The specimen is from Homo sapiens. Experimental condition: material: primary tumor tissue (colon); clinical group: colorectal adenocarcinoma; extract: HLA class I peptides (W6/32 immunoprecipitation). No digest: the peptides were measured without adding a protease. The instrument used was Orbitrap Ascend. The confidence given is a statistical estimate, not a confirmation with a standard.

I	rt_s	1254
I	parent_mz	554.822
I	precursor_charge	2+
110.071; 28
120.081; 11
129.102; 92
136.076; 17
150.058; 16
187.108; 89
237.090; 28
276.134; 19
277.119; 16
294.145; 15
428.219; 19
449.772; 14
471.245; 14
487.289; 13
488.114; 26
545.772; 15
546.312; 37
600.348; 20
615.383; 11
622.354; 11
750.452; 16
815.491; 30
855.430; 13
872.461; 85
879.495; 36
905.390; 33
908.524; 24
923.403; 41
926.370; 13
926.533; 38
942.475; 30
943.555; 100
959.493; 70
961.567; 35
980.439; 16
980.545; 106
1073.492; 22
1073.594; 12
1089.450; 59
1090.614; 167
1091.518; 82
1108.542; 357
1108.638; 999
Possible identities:
1. KTEKKTVQF: 0.99
Modified residues: none | Calculated monoisotopic mass: 1107.6288 Da | Matched intensity: 49% | Backbone bonds with an ion: 7 of 8
Marked peaks: 294.145 y2; 622.354 y5; 750.452 y6; 879.495 y7; 980.545 y8; 487.289 b4; 615.383 b5; 943.555 b8; 276.134 y2-H2O; 277.119 y2-NH3; 926.533 b8-NH3; 546.312 prec-NH3++; 1108.638 prec; 120.081 imm(F)